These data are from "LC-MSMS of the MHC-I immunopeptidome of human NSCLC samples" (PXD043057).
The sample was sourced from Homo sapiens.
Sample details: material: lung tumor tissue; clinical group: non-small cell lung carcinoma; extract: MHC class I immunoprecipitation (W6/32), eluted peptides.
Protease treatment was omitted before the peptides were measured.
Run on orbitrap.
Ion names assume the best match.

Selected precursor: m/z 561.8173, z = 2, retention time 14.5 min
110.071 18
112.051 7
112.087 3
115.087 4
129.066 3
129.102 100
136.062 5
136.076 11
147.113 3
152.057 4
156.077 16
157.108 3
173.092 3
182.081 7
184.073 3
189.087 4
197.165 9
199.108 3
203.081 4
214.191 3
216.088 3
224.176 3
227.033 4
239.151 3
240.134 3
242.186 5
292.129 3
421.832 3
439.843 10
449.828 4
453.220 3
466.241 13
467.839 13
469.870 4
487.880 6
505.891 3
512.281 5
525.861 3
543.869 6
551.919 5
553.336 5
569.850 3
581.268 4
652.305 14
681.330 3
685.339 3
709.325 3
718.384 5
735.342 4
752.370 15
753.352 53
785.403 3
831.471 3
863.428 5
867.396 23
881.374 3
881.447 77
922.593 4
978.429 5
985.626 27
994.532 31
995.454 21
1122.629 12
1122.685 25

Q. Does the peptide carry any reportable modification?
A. No, there is none to report.

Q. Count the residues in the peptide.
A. It contains 9 residues.

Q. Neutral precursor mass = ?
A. 1121.620 Da, which is the difference m/z − 1.00728 multiplied by 2.

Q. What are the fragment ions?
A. 182.08 y1+ +Y; 466.24 y3+ +RQ; 581.27 y4+ +D; 652.31 y5+ +A; 753.35 y6+ +T; 881.45 y7+ +K; 994.53 y8+ +I; 242.19 b2+ +KI; 292.13 y2-H2O+; 735.34 y6-H2O+; 224.18 b2-H2O+; 214.19 a2+; 1122.63 p+; 112.09 immonium R-NH3; 136.08 immonium Y

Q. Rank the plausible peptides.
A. KIKTADRQY
Est. probability: 99%
Next best: n/a